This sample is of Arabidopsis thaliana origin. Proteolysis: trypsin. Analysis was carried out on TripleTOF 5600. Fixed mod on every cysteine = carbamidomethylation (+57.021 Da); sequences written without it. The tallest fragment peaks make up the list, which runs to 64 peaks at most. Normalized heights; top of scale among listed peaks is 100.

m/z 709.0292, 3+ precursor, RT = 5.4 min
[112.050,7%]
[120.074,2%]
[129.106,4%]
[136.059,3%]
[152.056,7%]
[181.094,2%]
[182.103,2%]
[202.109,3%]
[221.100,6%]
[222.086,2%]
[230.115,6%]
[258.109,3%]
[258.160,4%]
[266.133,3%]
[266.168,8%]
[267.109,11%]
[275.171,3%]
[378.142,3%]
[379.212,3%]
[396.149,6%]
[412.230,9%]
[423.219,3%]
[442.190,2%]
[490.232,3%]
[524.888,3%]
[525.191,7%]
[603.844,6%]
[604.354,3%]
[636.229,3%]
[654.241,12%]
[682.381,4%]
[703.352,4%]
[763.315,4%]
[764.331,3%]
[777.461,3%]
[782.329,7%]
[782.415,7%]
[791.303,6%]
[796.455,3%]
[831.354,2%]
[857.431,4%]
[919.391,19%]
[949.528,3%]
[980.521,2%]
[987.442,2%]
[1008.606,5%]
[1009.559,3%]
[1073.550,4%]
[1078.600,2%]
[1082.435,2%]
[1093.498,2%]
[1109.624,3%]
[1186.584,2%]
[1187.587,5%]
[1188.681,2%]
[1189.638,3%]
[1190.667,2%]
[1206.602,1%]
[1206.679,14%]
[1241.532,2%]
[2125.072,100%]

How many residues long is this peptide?
17 residues in total.

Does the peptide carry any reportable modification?
Negative.

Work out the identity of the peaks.
267.11 b2 | 275.17 y2 | 378.14 b3-H2O | 396.15 b3 | 412.23 y3 | 525.19 b4 | 603.84 y10^2+ | 636.23 b5-H2O | 654.24 b5 | 682.38 internal-PTLLEQ | 703.35 parent-NH3^3+ | 782.42 y6 | 791.30 b6 | 857.43 b14^2+ | 919.39 b7 | 1109.62 y9 | 1188.68 y10-H2O | 1189.64 y10-NH3 | 1206.68 y10 | 2125.07 parent

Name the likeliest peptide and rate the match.
#1 HEEEEHKPTLLEQLHQK (prob. 99%)

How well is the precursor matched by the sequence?
Calculated m/z: 709.0273; error: +2.7 ppm.

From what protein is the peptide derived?
Dehydrin ERD10 (ERD10, P42759), residues 70 to 86 (shared; other genes: 2).

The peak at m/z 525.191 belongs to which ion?
m/z: 525.191 | Ion: b4 | Description: the first 4 residues (HEEE), charge 1+